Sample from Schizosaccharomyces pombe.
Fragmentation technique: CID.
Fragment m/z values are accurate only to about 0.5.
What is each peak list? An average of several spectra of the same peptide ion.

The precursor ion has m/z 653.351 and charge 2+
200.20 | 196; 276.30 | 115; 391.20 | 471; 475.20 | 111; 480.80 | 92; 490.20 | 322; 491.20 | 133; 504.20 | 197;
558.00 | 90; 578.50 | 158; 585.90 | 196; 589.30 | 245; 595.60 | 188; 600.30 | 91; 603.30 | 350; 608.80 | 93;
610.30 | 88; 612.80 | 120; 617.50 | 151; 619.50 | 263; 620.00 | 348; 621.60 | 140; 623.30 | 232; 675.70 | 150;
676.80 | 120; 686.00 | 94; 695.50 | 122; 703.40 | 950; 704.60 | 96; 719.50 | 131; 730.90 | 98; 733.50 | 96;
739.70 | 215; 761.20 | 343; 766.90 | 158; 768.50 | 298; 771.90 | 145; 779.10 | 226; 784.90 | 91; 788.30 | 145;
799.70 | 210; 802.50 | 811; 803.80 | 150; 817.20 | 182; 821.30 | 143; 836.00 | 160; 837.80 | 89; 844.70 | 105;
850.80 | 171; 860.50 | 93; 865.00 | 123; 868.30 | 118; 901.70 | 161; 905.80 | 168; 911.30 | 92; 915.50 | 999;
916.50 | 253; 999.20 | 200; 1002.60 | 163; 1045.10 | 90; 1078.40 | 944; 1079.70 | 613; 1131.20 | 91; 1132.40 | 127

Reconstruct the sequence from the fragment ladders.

The precursor at m/z 653.351 with charge 2+ has a neutral mass of 1304.687 Da.

y ladder (C-terminus first), start = water + proton (19.018):
y? 490.20: +471.18 = a gap, left open
y? 589.30: +99.10 = V
y? 703.40: +114.10 = N
y? 802.50: +99.10 = V
y? 915.50: +113.00 = L/I
y? 1078.40: +162.90 = Y
From the final y ion to the whole peptide (MH+): 227.29 = a gap that may be A + R, or K/Q + V, or L/I + N (this step gives no order)

With a proton (1.007) as the starting point, the b ladder from the N-terminus reads:
b? 391.20: +390.19 = a gap, left open
b? 504.20: +113.00 = L/I
b? 603.30: +99.10 = V
b? 1002.60: +399.30 = a gap, left open
Last b ion to whole peptide (MH+, less water): 285.08 = a gap that may be E + R, or V + W (this step gives no order)

Joining the ladders at b 1002.60 and y 490.20: 186.10 = W

Reading, N- to C-terminus: (227.29 Da)YLVNVW(285.08 Da) (unresolved stretches are given as masses). L = Leu or Ile.

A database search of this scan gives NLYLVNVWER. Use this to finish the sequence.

227.29 Da is NL, whose residues add up to 227.127.
285.08 Da is ER, whose residues add up to 285.144.
Whole peptide: calculated 1304.688 Da, measured 1304.687.

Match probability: 99%
Fragment assignments:
- a2, 200.20
- b3, 391.20
- y3, 490.20
- y3 M+1, 491.20
- b4, 504.20
- y4, 589.30
- b5, 603.30
- y5, 703.40
- y5 M+1, 704.60
- y6, 802.50
- y7, 915.50
- y7 M+1, 916.50
- b8, 1002.60
- y8, 1078.40